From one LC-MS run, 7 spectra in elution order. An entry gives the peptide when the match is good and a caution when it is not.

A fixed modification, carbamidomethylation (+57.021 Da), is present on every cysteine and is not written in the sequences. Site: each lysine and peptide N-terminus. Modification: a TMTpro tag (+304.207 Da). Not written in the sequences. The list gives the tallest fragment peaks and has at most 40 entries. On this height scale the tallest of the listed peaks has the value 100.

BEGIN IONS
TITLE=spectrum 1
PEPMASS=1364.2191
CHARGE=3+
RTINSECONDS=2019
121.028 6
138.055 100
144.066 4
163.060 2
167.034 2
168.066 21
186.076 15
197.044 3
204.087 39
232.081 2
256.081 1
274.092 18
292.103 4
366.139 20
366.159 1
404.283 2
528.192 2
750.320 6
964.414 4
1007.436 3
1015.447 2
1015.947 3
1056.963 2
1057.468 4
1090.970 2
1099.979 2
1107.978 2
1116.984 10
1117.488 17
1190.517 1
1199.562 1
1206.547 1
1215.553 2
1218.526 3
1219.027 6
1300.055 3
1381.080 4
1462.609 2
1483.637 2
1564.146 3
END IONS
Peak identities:
750.320	y7
964.414	y9
404.283	b1
138.055	ox HexNAc fragment
144.066	ox HexNAc fragment
168.066	ox HexNAc-2H2O
186.076	ox HexNAc-H2O
204.087	ox HexNAc
366.139	ox HexHexNAc
528.192	ox Hex2HexNAc
1015.447	Y0++
1116.984	Y1++
1218.526	Y2++
1015.947	Y0++ 13C
1117.488	Y1++ 13C
1219.027	Y2++ 13C
Candidate sequences:
* VNGSCEDVDECATGGR carrying about 2061 Da of N-glycan of unsettled composition	90%

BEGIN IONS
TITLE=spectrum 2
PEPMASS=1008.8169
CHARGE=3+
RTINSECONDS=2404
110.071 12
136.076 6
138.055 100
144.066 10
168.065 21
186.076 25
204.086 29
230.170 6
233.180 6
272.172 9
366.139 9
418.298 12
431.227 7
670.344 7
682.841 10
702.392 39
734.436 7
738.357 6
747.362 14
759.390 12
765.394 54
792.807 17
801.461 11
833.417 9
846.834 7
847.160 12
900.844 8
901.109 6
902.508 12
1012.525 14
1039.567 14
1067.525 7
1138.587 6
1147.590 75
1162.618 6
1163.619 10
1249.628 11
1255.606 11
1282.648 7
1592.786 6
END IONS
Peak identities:
272.172	y2
702.392	y6
801.461	y7
902.508	y8
1039.567	y9
1282.648	y11
418.298	b1
734.436	b4
1012.525	b6
1255.606	b8
747.362	b10++
1592.786	b11
738.357	b10-H2O++
138.055	ox HexNAc fragment
144.066	ox HexNAc fragment
168.065	ox HexNAc-2H2O
186.076	ox HexNAc-H2O
204.086	ox HexNAc
366.139	ox HexHexNAc
765.394	Y0+++
1147.590	Y0++
431.227	int VPAY
110.071	imm. H
136.076	imm. Y
Candidate sequences:
* IQSTYDQDHTVPAYVPR plus O-linked sugar of composition HexNAc2Hex2 (+730.264 Da), site not determined	90%

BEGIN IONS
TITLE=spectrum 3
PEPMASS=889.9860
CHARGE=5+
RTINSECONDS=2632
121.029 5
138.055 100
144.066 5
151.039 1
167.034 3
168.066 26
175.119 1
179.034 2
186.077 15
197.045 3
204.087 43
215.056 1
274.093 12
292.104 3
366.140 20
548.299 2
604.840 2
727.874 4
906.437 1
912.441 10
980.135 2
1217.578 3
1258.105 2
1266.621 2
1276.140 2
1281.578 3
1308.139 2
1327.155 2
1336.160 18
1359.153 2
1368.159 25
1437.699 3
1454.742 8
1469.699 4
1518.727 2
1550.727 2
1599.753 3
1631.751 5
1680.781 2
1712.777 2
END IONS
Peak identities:
175.119	y1
548.299	b8++
604.840	b9++
1454.742	b11
727.874	b11++
138.055	ox HexNAc fragment
144.066	ox HexNAc fragment
168.066	ox HexNAc-2H2O
186.077	ox HexNAc-H2O
204.087	ox HexNAc
274.093	ox NeuAc-H2O
292.104	ox NeuAc
366.140	ox HexHexNAc
912.441	Y1+++
980.135	Y2+++
1266.621	Y0++
1368.159	Y1++
1469.699	Y2++
1550.727	Y3++
1631.751	Y4++
1712.777	Y5++
Candidate sequences:
* YRGTAGNALMDGASQLM[Oxidation]GEN[Glycan:HexNAc4Hex5NeuAc1]R	90%
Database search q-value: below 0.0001
Source protein: Fibrinogen beta chain (FGB, P02675)
Protein's organism: Homo sapiens

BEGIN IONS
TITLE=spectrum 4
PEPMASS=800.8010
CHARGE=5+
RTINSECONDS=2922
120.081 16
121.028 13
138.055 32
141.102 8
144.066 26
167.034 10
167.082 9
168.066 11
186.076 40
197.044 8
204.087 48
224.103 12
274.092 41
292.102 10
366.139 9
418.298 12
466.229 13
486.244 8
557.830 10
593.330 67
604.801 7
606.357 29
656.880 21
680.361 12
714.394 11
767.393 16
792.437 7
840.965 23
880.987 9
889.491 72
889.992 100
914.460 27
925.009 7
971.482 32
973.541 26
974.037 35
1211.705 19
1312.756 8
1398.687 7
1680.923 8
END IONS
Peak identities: none
Candidate sequences: no confident match

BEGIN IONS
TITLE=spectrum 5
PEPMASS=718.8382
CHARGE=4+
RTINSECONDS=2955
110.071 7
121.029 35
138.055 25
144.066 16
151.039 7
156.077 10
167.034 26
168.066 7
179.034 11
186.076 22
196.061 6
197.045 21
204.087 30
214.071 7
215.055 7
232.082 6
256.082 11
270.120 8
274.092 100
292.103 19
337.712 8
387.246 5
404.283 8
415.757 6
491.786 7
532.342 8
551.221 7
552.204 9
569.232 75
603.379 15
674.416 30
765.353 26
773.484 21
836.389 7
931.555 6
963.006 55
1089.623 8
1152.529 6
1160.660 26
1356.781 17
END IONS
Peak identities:
156.077	y1
270.120	y2
569.232	y5
765.353	y7
836.389	y8
1152.529	y12
404.283	b1
532.342	b2
603.379	b3
674.416	b4
773.484	b5
931.555	b7
1089.623	b9
1160.660	b10
1356.781	b12
551.221	y5-H2O
552.204	y5-NH3
138.055	ox HexNAc fragment
144.066	ox HexNAc fragment
168.066	ox HexNAc-2H2O
186.076	ox HexNAc-H2O
204.087	ox HexNAc
274.092	ox NeuAc-H2O
292.103	ox NeuAc
963.006	Y0++
110.071	imm. H
Candidate sequences:
* VQAAVGTSAAPVPSDNH + O-linked sugar of composition HexNAc1Hex1NeuAc2 (+947.323 Da) (site open)	90%

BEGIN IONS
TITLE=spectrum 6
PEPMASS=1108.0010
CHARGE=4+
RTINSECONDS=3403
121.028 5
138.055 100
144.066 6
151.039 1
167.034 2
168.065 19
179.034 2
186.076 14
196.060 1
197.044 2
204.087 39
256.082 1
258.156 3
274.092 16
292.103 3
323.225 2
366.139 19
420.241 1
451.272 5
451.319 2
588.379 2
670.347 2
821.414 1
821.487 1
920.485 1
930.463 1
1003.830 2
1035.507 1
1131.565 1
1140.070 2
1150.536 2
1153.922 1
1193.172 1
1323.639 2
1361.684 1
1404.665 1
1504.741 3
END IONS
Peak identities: none
Candidate sequences: unknown

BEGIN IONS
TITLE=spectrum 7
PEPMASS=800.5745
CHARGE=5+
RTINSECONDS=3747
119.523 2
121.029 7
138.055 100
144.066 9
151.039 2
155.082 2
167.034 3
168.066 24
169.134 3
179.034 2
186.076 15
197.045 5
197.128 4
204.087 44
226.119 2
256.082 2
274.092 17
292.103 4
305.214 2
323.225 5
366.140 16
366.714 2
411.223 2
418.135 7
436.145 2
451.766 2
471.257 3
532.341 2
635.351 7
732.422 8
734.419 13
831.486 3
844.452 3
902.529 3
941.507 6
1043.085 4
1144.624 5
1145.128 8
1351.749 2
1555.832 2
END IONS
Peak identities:
1351.749	y9
635.351	b3
734.419	b4
831.486	b5
138.055	ox HexNAc fragment
144.066	ox HexNAc fragment
168.066	ox HexNAc-2H2O
186.076	ox HexNAc-H2O
204.087	ox HexNAc
274.092	ox NeuAc-H2O
292.103	ox NeuAc
366.140	ox HexHexNAc
1043.085	Y0++
1144.624	Y1++
169.134	int VP-CO
197.128	int VP
305.214	whole tag
1145.128	Y1++ 13C
Candidate sequences:
* CGLVPVLAENYN[Glycan:HexNAc4Hex5NeuAc1]K	90%
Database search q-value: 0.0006
Source protein: Serotransferrin (TF, P02787)
Protein's organism: Homo sapiens

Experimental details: The sample derives from Homo sapiens. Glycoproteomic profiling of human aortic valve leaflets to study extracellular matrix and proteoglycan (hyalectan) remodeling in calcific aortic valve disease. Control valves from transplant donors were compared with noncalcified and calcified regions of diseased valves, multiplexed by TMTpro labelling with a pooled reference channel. Sample conditions: material: aortic valve leaflet; extract: guanidine HCl extract, glycopeptide enriched (HILIC-Z); multiplexed groups: control valve, noncalcified and calcified regions of diseased valve, pooled reference. The proteins had been digested by trypsin. The instrument was Orbitrap Ascend, and the fragmentation method was HCD.